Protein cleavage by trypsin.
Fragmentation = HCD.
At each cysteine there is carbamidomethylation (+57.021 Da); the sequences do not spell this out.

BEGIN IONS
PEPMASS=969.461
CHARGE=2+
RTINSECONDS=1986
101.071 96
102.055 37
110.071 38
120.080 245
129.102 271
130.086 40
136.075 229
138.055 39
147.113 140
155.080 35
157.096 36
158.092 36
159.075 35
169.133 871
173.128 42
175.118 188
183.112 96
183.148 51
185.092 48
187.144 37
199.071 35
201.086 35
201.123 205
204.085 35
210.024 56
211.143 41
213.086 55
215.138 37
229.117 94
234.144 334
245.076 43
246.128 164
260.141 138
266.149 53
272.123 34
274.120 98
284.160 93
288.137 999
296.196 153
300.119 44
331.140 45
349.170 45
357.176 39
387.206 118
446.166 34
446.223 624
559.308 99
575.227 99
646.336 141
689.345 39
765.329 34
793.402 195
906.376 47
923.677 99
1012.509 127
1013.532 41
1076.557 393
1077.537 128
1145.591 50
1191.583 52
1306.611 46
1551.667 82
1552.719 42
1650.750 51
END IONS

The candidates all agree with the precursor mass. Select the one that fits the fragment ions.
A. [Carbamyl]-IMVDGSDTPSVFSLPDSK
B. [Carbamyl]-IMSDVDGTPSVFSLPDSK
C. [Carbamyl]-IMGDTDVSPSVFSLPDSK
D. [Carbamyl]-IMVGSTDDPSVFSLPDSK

D

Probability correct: 0.99
Peak annotations: b2+ 288.14, y4+ 446.22, y10+ 1076.56, y2+ 234.14, a1+ 129.10, Imm-F 120.08, int SL 201.12, y7+ 793.40, y6+ 646.34, y1+ 147.11, a2+ 260.14, b3+ 387.21, y5+ 559.31, int SL-H2O 183.11, int PSV 284.16, int DP 213.09, int PSV-H2O 266.15, y11+ 1191.58, int LP-CO 183.15, int PS 185.09, y12+ 1306.61, y3+ 349.17, int DPS 300.12, int SL-CO 173.13, int LP 211.14, y1-NH3+ 130.09, b1+ 157.10